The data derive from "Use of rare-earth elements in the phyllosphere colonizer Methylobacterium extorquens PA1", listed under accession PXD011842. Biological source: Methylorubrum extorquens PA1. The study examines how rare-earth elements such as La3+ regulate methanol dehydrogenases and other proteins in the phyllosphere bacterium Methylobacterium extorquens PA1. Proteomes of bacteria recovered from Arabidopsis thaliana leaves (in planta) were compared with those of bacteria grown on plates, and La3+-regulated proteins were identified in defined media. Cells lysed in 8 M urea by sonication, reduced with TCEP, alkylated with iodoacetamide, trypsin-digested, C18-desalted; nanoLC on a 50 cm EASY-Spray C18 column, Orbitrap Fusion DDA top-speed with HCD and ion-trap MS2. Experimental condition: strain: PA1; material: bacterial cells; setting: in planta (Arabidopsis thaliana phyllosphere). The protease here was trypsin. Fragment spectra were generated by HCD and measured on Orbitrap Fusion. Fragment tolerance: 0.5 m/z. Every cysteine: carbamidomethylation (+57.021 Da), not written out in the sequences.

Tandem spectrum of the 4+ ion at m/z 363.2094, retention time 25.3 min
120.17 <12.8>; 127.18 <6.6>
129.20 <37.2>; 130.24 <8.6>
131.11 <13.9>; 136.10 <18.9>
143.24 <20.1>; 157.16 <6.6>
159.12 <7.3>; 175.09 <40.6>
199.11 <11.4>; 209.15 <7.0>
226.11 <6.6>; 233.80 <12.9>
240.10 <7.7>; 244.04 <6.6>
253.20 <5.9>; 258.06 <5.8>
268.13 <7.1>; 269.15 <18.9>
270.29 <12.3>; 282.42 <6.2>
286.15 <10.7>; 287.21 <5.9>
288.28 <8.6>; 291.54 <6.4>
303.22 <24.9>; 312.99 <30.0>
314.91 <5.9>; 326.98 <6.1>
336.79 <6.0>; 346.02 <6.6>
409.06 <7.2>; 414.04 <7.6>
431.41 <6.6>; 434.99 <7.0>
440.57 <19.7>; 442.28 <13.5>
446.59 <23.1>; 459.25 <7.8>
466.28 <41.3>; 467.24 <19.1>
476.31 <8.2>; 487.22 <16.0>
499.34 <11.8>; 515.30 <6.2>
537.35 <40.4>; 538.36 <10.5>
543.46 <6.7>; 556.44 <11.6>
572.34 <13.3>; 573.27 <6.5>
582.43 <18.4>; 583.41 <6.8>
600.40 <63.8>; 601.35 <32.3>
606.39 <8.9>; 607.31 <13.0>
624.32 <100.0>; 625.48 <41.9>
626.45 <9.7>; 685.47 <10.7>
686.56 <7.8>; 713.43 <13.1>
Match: ILRDGTGLSAYKR
Assignment confidence: 0.99
Mods: none
Molecular formula: C63H108N20O19
Theoretical neutral mass: 1448.8100 Da
Precursor error: -1.0 ppm
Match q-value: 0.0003
Neutral mass: 1448.808 Da
Matched peaks: 175.09 [y1 +R], 303.22 [y2 +K], 466.28 [y3 +Y], 233.80 [y3^2+], 537.35 [y4 +A], 624.32 [y5 +S], 446.59 [y12^3+], 713.43 [b7], 157.16 [y1-H2O], 286.15 [y2-NH3], 606.39 [y5-H2O], 607.31 [y5-NH3], 209.15 [b2-H2O], 199.11 [a2], 269.15 [y4^2+ or b5-H2O^2+], 136.10 [imm. Y], 538.36 [y4 13C], 625.48 [y5 13C]